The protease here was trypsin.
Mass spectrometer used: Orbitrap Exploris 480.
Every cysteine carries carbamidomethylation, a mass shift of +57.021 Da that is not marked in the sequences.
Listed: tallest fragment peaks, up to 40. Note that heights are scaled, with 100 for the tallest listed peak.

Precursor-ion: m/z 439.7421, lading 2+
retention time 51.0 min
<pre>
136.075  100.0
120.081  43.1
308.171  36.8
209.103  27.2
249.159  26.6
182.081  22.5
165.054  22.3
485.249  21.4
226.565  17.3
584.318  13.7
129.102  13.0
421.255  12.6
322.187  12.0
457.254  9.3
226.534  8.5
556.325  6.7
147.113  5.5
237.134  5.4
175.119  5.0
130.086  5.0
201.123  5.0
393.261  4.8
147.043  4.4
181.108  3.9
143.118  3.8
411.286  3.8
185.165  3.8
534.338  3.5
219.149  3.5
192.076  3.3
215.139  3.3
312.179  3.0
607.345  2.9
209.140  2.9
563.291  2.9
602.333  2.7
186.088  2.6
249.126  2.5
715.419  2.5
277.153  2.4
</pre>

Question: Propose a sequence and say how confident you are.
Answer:
1. YIAHVIY (high, 95%)

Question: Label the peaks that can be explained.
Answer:
136.075  immonium Y
182.081  y1
249.159  a2
277.153  b2
308.171  int(AHV)
322.187  int(IAH)
421.255  int(IAHV)
457.254  a4
485.249  b4
556.325  a5
584.318  b5
602.333  y5
715.419  y6

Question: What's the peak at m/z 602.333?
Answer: The m/z 602.333 peak is y5, meaning the last 5 residues (AHVIY), charge 1+.

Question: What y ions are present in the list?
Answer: y1, y5 and y6.